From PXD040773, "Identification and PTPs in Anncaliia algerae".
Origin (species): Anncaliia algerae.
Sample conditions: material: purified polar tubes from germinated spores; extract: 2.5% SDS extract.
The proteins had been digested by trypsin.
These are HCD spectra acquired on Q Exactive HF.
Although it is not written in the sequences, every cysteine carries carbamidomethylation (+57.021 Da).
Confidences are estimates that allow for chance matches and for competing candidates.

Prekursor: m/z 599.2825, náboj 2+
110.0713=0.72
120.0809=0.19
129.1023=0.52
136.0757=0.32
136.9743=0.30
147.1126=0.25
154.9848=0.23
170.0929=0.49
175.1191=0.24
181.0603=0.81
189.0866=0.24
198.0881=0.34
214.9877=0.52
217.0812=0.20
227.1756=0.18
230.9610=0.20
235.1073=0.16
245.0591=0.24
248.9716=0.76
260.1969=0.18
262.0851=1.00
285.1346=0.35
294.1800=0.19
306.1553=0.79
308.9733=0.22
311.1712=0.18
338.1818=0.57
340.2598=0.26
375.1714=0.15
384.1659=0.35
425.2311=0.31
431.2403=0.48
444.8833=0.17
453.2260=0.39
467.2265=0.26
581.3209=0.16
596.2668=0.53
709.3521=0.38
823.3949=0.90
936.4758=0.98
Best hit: NM(ox)LNIEEYR [0.99]
Modifications: oxidation on M2
Formula: C50H80N14O18S
Mass error: +0.7 ppm
Intensity explained: 39%
Backbone bonds with an ion: 7 of 8
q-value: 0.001
Source protein: Large ribosomal subunit protein eL19 domain-containing protein (H312_03540, A0A059EW13)
Position in protein: 113-121
Species: Anncaliia algerae
Order taken from the database: N1-M2
Explained peaks:
136.0757  imm. Y
175.1191  y_1+
198.0881  b_2-CH4SO+
245.0591  b_2-NH3+
262.0851  b_2+
311.1712  b_3-CH4SO+
338.1818  y_2+
375.1714  b_3+
467.2265  y_3+
596.2668  y_4+
709.3521  y_5+
823.3949  y_6+
936.4758  y_7+